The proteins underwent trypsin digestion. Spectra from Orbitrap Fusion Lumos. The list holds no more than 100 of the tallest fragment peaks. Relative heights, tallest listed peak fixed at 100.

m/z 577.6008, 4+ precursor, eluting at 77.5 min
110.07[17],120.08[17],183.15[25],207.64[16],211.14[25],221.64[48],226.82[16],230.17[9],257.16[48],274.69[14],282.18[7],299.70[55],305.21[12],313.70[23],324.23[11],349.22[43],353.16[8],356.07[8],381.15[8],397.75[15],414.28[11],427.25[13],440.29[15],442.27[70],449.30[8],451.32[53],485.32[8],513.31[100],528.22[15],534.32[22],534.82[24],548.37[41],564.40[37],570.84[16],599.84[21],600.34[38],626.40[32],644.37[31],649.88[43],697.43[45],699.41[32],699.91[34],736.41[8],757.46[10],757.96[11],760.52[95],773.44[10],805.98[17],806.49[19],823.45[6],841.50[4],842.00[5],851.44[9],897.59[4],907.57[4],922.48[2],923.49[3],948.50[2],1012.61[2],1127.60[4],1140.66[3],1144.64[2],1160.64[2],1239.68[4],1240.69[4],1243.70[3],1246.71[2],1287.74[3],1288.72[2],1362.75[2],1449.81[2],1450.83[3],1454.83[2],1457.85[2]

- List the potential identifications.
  {"[TMTpro]-HAIAPLLFGADHPVLK[TMTpro]": "99%"}

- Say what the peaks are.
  {"513.31": "b2", "760.52": "y4", "442.27": "b1", "451.32": "y1", "221.64": "b1 2+", "257.16": "b2 2+", "697.43": "b4", "349.22": "b4 2+", "564.40": "y2", "626.40": "b3", "644.37": "y9 2+", "183.15": "int PL-CO", "211.14": "int PL", "313.70": "b3 2+", "806.49": "y12 2+ M+1", "110.07": "imm(H)", "805.98": "y12 2+", "120.08": "imm(F)", "570.84": "y8 2+", "397.75": "b5 2+", "305.21": "whole tag", "324.23": "int PLL", "414.28": "a1", "757.96": "y11 2+ M+1", "757.46": "y11 2+", "485.32": "a2", "449.30": "y5 2+", "381.15": "int GADH", "282.18": "int IAP", "842.00": "y13 2+ M+1", "897.59": "y5", "841.50": "y13 2+", "907.57": "b6", "1140.66": "y8", "1287.74": "y9", "1012.61": "y6"}

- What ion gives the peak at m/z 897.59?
  m/z 897.59 is assigned as y5, that is, the last 5 residues (HPVLK), charge 1+.

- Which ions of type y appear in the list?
  y1, y2, y4, y5, y6, y8, y9, y11, y12 and y13.

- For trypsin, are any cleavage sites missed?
  Missed sites: 0.

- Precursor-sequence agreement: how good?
  m/z (calc) = 577.6013; error = -0.8 ppm.